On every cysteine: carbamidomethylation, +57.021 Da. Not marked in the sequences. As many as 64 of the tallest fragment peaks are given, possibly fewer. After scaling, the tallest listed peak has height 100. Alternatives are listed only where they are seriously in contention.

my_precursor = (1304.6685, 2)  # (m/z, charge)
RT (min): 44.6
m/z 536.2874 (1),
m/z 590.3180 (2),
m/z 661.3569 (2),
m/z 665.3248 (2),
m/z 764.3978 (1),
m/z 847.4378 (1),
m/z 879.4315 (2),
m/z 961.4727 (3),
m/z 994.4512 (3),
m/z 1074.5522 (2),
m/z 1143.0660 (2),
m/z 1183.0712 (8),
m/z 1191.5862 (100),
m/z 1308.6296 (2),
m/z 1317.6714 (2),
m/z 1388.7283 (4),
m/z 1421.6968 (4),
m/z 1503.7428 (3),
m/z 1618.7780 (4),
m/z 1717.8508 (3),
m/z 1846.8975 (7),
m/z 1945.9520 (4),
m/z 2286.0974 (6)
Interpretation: LLPPGGQVEVDDAGSVINWASENLK, probability 99%
Modified residues: none; Formula: C115H182N30O39; Mass error: +1.7 ppm; Bonds covered: 14 of 24; Neutral mass: 2607.322 Da; Stretches of unproven order: P4-Q7, G14-V16, S21-K25
Ions assigned:
536.2874	internal-PPGGQV
590.3180	y5
661.3569	y6
847.4378	y7
961.4727	y8
1074.5522	y9
1143.0660	y22^2
1183.0712	y23-17^2
1191.5862	y23^2
1317.6714	y12
1388.7283	y13
1503.7428	y14
1618.7780	y15
1717.8508	y16
1846.8975	y17
1945.9520	y18

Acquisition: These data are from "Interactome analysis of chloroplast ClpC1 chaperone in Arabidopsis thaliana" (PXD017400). Sample species: Arabidopsis thaliana. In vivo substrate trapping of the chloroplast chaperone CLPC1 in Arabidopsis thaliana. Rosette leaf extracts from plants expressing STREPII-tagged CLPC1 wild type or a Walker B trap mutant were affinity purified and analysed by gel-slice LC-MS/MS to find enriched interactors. Conditions of this sample: material: rosette leaf, StrepTactin affinity eluate. The peptides result from digestion with trypsin. Spectrometer: Q Exactive.